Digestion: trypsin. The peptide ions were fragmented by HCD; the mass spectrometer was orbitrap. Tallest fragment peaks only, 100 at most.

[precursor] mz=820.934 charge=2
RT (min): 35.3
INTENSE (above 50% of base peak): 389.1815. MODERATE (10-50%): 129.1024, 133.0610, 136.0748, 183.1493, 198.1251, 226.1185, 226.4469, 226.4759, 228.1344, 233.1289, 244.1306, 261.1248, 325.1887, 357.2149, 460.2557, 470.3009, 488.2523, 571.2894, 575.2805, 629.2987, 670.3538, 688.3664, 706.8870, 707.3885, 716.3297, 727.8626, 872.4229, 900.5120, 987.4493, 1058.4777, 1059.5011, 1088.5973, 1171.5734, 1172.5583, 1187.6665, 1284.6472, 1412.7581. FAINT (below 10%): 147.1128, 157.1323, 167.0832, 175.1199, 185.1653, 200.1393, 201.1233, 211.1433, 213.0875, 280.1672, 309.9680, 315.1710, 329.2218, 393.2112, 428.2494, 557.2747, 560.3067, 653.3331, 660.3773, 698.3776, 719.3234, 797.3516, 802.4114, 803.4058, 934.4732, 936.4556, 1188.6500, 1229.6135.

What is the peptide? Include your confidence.
TAAIIIADGVSPGNEGR [99%]

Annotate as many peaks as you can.
175.1199: y1+, 629.2987: y6+, 716.3297: y7+, 872.4229: y9+, 987.4493: y10+, 1058.4777: y11+, 1171.5734: y12+, 1284.6472: y13+, 244.1306: b3+, 357.2149: b4+, 470.3009: b5+, 226.1185: b3-H2O+

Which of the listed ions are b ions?
b3, b4 and b5.

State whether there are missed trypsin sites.
Zero missed sites.

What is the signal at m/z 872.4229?
m/z 872.4229 is due to y9+, that is, the last 9 residues (GVSPGNEGR), charge 1+.